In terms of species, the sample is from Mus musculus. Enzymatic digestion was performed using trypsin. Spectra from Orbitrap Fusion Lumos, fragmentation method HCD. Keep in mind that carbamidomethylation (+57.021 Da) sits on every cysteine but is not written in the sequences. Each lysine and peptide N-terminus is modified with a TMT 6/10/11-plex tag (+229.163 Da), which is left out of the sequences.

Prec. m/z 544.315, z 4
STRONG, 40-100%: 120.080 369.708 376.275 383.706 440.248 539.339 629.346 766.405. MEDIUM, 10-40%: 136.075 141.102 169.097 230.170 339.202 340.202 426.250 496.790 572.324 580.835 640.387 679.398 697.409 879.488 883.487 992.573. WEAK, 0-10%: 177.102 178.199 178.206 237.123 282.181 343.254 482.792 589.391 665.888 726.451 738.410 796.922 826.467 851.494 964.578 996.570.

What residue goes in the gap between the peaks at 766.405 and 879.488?
With a residue mass of 113.084, leucine or isoleucine (L/I) matches the gap of 113.083.

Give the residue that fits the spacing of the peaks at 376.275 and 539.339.
Delta = 163.064; match: tyrosine (Y) (residue mass 163.063).

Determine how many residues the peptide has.
16 residues.

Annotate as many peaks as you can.
F immonium at 120.080, Y immonium at 136.075, int. PA-CO at 141.102, int. PA at 169.097, tag ion at 230.170, int. IPA at 282.181, int. PALG at 339.202, y4-H2O++ at 340.202, b1 at 343.254, y1 at 376.275, b5++ at 383.706, b6++ at 440.248, b7++ at 496.790, y2 at 539.339, b3 at 572.324, b9++ at 580.835, b4 at 629.346, y3 at 640.387, b11++ at 665.888, y4-H2O at 679.398, y4 at 697.409, a5 at 738.410, b5 at 766.405, y5-H2O at 826.467, a6 at 851.494, b6 at 879.488, y6-H2O at 883.487, a7 at 964.578, b7 at 992.573, y7-H2O at 996.570

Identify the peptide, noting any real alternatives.
LNDGHLIPALGFGTYK
Probability: 99%

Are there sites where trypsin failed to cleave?
None present.

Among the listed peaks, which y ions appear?
y1, y2, y3 and y4.

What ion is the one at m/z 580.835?
For m/z 580.835, the assignment is b9++: the first 9 residues (LNDGHLIPA), charge 2+.

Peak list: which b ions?
b1, b3, b4, b5, b6, b7, b9 and b11.